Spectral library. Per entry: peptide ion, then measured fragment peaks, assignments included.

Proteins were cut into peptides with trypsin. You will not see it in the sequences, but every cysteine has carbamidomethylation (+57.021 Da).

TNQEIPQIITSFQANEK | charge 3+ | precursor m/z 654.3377
	(136.076 51)
	(141.065 9)
	(141.102 8)
	(147.113 46) = y1
	(157.097 11)
	(161.093 10)
	(171.076 10)
	(173.128 46)
	(187.108 10)
	(187.144 9)
	(197.129 66)
	(199.107 11)
	(201.124 17)
	(208.108 11)
	(215.139 71)
	(216.098 21) = b2
	(217.135 9)
	(220.077 12)
	(225.122 21)
	(226.118 91)
	(227.103 14)
	(229.119 8)
	(233.165 17)
	(234.145 11)
	(235.108 10)
	(243.133 17)
	(244.093 11)
	(248.069 13)
	(258.110 10)
	(258.144 12) = y2-H2O
	(270.120 9)
	(294.181 11)
	(302.640 9)
	(339.202 49) = int IPQ
	(371.192 17) = int QEI
	(376.133 14)
	(390.198 40) = y3
	(424.998 9)
	(461.238 20) = y4
	(464.225 9)
	(473.198 65) = b4
	(554.262 11)
	(569.251 10) = b5-NH3
	(570.258 12)
	(583.539 10)
	(586.281 88) = b5
	(589.296 14) = y5
	(632.326 16)
	(664.325 12)
	(720.331 10)
	(724.854 14)
	(736.368 19) = y6
	(794.373 17) = b7-NH3
	(811.396 37) = b7
	(817.985 11)
	(823.400 58) = y7
	(845.427 13)
	(924.448 100) = y8
	(925.463 75)
	(1037.530 43) = y9
	(1046.592 16)
	(1161.945 14)
	(1330.677 13)
	(1386.179 14)
Estimated probability: 0.99